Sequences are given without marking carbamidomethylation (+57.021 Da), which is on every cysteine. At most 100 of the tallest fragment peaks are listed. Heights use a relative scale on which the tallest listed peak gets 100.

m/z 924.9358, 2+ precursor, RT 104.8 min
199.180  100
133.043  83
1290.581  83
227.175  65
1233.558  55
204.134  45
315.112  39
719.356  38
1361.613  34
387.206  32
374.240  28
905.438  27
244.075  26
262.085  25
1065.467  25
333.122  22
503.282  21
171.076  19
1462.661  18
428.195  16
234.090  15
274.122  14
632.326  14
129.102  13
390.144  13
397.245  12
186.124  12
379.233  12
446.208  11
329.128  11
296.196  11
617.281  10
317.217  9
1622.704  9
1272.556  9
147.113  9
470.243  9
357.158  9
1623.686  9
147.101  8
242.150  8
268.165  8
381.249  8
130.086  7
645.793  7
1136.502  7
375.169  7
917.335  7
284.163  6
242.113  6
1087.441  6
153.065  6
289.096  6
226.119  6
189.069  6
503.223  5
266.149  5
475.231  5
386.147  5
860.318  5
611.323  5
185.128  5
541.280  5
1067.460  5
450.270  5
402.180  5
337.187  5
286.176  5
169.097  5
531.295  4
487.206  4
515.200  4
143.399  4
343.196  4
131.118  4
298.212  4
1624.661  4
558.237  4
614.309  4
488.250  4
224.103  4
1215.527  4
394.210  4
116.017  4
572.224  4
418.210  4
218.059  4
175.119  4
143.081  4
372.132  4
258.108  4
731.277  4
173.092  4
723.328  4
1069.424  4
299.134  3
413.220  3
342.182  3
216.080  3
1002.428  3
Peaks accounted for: 129.102 = y1-H2O | 130.086 = y1-NH3 | 133.043 = Imm-C(cam) | 147.113 = y1 | 169.097 = internal PA | 173.092 = internal TA | 186.124 = y2-H2O | 199.180 = a2 | 204.134 = y2 | 226.119 = internal AGP | 227.175 = b2 | 234.090 = internal CT-CO | 244.075 = internal CT-H2O | 262.085 = internal CT | 274.122 = internal IC | 315.112 = internal CTA-H2O | 317.217 = y3 | 329.128 = internal PAC | 333.122 = internal CTA | 357.158 = internal ICT-H2O | 374.240 = y4 | 375.169 = internal ICT | 386.147 = internal GPAC | 387.206 = b3 | 390.144 = internal CTAG | 446.208 = internal ICTA | 470.243 = b4-H2O | 488.250 = b4 | 503.282 = y5 | 541.280 = b5-H2O | 614.309 = y6-H2O | 617.281 = y11++ | 632.326 = y6 | 645.793 = y12++ | 719.356 = y7 | 723.328 = y14-NH3++ | 731.277 = internal PACWSE | 905.438 = y8 | 1065.467 = y9 | 1136.502 = y10 | 1233.558 = y11 | 1272.556 = y12-H2O | 1290.581 = y12 | 1361.613 = y13 | 1462.661 = y14 | 1622.704 = y15
Peptide candidates:
* IICTAGPACWSEEGLGK - confident
Modifications: only the fixed ones
Molecular formula: C79H125N21O26S2
Share of listed intensity explained: 76%
Cleavages seen: 15 of 16
Species: Chlamydomonas reinhardtii

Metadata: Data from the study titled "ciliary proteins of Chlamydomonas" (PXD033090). Derived from Chlamydomonas reinhardtii. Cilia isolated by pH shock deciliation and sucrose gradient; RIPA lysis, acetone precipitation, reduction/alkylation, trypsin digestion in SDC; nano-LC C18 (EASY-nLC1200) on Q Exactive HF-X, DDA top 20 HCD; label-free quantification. Sample conditions: strain: 21gr (CC-1690, mt+); genotype: wild type; material: cilia. Peptides were produced with trypsin as the protease. Fragmentation used: HCD.